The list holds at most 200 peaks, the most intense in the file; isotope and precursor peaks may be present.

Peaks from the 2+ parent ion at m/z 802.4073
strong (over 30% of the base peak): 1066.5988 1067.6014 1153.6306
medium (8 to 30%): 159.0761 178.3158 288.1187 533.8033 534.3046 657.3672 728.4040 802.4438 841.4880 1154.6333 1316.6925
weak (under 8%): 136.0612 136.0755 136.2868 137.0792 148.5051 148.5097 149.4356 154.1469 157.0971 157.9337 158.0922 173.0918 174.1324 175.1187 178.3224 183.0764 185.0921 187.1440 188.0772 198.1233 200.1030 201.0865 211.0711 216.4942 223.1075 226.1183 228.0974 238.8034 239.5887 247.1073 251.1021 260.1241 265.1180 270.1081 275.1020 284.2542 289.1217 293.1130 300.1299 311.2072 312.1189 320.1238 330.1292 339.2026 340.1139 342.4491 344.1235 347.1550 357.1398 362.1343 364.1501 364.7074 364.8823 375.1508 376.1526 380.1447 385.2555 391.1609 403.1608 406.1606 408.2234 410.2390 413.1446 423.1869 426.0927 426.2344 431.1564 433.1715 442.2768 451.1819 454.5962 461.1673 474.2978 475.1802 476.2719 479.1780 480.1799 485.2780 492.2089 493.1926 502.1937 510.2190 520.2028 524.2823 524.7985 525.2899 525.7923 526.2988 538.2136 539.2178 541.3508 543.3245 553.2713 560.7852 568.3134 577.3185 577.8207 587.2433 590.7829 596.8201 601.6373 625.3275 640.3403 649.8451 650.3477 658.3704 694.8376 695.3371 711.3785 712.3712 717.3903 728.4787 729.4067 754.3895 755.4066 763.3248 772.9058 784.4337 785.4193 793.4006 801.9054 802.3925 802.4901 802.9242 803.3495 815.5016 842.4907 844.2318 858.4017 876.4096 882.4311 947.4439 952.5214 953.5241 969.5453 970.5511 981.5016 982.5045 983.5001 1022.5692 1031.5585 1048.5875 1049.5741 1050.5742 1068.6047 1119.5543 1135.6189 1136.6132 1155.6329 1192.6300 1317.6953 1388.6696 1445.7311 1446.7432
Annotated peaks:
175.1187	y1 +R
385.2555	y3 +PI
442.2768	y4 +G
543.3245	y5 +T
657.3672	y6 +N
728.4040	y7 +A
364.7074	y7++
841.4880	y8 +I
969.5453	y9 +Q
485.2780	y9++
1066.5988	y10 +P
533.8033	y10++
1153.6306	y11 +S
577.3185	y11++
1316.6925	y12 +Y
1445.7311	y13 +E
159.0761	b2 +SA
288.1187	b3 +E
451.1819	b4 +Y
538.2136	b5 +S
763.3248	b7 +PQ
876.4096	b8 +I
947.4439	b9 +A
158.0922	y1-NH3
640.3403	y6-NH3
711.3785	y7-NH3
952.5214	y9-NH3
476.2719	y9-H2O++
1048.5875	y10-H2O
1049.5741	y10-NH3
524.7985	y10-H2O++
525.2899	y10-NH3++
1135.6189	y11-H2O
568.3134	y11-H2O++
649.8451	y12-H2O++
270.1081	b3-H2O
433.1715	b4-H2O
520.2028	b5-H2O
858.4017	b8-H2O
260.1241	a3
423.1869	a4
510.2190	a5
793.4006	parent-H2O++
157.0971	int. SP-CO
173.0918	int. AE-CO
183.0764	int. AE-H2O
185.0921	int. SP
198.1233	int. PQ-CO
201.0865	int. AE
223.1075	int. YS-CO
226.1183	int. PQ
251.1021	int. YS
265.1180	int. EY-CO
275.1020	int. EY-H2O
293.1130	int. EY
339.2026	int. PQI
362.1343	int. EYS-H2O
364.1501	int. AEY
380.1447	int. EYS
410.2390	int. PQIA
426.2344	int. SPQI
524.2823	int. PQIAN
625.3275	int. PQIANT
136.0755	imm(Y)
137.0792	imm(Y) iso1
289.1217	b3 iso1
525.7923	y10-NH3++ iso1
526.2988	y10-NH3++ iso2
534.3046	y10++ iso1
539.2178	b5 iso1
577.8207	y11++ iso1
650.3477	y12-H2O++ iso1
658.3704	y6 iso1
729.4067	y7 iso1
842.4907	y8 iso1
953.5241	y9-NH3 iso1
970.5511	y9 iso1
1050.5742	y10-NH3 iso1
1067.6014	y10 iso1
1068.6047	y10 iso2
1136.6132	y11-H2O iso1
1154.6333	y11 iso1
1155.6329	y11 iso2
1317.6953	y12 iso1
1446.7432	y13 iso1
First choice: SAEYSPQIANTGPIR - 99%
Modifications: none; Elemental formula: C69H110N20O24; Monoisotopic mass: 1602.8002 Da; Explained intensity: 81%; Cleavages seen: 12 of 14; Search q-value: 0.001; Measured neutral mass: 1602.800 Da; Stretches of unproven order: S1-A2, P13-I14

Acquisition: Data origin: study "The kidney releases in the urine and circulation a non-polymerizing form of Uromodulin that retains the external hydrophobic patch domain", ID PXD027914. Immunoprecipitation with anti-THP+EHP antibody; urea denaturation, TCEP reduction, chloroacetamide alkylation, PNGase F deglycosylation, trypsin/LysC or chymotrypsin digestion, C18 cleanup; Orbitrap Fusion Lumos (CID or EThcD) or Exploris 480 with FAIMS. Experimental condition: organism: Homo sapiens; method: Orbitrap Fusion Lumos, trypsin digest, EThcD. The peptides result from digestion with trypsin. These are HCD spectra.